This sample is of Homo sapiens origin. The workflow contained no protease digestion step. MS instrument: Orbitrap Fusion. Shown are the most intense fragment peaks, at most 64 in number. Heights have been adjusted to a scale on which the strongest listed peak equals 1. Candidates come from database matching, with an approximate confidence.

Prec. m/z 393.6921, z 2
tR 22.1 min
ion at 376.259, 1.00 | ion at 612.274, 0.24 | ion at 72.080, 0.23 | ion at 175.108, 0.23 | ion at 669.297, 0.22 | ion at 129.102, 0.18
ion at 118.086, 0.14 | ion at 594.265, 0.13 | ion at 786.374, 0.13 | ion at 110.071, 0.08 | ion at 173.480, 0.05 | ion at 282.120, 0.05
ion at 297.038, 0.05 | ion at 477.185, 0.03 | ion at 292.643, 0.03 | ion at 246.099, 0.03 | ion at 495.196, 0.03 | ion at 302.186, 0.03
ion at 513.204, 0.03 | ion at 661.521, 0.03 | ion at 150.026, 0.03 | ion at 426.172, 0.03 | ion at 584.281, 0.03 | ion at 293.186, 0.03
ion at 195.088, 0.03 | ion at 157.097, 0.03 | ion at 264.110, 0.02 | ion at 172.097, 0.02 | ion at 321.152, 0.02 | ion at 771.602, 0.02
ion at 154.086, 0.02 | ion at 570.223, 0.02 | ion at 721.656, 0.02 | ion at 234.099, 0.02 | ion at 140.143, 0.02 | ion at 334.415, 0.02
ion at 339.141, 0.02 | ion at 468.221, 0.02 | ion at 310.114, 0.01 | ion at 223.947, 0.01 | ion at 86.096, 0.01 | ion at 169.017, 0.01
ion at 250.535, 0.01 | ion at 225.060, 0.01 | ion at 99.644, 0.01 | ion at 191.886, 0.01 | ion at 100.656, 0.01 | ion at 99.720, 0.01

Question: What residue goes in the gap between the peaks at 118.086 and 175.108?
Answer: Observed difference: 57.022. Matching residue: glycine (G). Residue mass: 57.021.

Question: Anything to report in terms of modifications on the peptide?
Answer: No reportable modification.

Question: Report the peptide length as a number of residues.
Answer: It has 9 residues.

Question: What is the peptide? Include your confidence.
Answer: GSHGSSVGV
Match probability: 99%

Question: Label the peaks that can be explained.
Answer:
- imm. V, 72.080
- imm. H, 110.071
- y1, 118.086
- y2-H2O, 157.097
- y2, 175.108
- internal HG, 195.088
- b3-H2O, 264.110
- b3, 282.120
- b4, 339.141
- b5, 426.172
- b6-H2O, 495.196
- b6, 513.204
- a7, 584.281
- b7-H2O, 594.265
- b7, 612.274
- b8, 669.297
- parent, 786.374

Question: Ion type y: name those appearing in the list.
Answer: y1 and y2.